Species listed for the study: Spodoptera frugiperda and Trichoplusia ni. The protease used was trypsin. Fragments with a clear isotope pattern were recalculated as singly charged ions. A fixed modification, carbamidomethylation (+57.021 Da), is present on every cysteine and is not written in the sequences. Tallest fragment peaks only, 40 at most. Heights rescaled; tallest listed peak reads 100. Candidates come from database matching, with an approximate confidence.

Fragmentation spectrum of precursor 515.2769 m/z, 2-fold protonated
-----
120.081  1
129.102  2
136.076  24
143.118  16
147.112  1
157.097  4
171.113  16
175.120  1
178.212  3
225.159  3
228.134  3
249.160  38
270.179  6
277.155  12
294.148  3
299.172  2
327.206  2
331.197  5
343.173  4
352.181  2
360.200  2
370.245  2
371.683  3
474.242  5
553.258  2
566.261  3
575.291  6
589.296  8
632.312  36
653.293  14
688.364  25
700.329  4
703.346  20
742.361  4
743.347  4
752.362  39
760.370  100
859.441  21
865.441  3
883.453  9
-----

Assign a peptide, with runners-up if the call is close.
GLVGAGTNNAR [99%]

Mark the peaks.
129.102 is int VG-CO, 143.118 is a(2), 157.097 is int VG, 171.113 is b(2), 175.120 is y(1), 228.134 is int VGA, 270.179 is b(3), 327.206 is b(4), 343.173 is y(3)-NH3, 352.181 is y(7)^2+, 360.200 is y(3), 371.683 is y(8)-H2O^2+, 474.242 is y(4), 575.291 is y(5), 632.312 is y(6), 703.346 is y(7), 742.361 is y(8)-H2O, 743.347 is y(8)-NH3, 760.370 is y(8), 859.441 is y(9)

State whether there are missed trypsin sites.
No.

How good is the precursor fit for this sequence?
Calculated m/z: 515.2754; error: +2.9 ppm.

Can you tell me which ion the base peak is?
Ion y(8) is the peak at m/z 760.370: the last 8 residues (GAGTNNAR), charge 1+.

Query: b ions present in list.
b2, b3 and b4.